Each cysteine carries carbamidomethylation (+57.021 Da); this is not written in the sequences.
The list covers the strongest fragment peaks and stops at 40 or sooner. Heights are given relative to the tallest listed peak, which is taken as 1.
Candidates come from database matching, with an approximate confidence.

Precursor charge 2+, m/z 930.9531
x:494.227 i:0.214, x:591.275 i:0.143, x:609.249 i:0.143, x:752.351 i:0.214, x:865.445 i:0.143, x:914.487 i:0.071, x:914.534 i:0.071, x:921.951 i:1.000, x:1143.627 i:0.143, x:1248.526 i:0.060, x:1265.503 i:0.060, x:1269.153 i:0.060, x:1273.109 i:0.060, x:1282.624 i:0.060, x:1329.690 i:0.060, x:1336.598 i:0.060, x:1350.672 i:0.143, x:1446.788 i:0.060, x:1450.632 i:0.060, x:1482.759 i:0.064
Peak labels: {"494.227": "b5-NH3", "609.249": "b6-NH3", "752.351": "y6", "865.445": "y7", "921.951": "precursor-H2O^2", "1336.598": "b12-NH3", "1350.672": "y11"}
Putative peptide: QPGDIDELQLDEVFSR 60%
Observed mass: 1859.892 Da

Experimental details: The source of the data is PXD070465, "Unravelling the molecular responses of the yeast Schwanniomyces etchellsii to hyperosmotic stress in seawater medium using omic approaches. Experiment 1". The sample: organism: Schwanniomyces etchellsii; strain: CECT 11406; material: yeast cells. The digestion used trypsin. Instrument for these spectra: TripleTOF 6600+.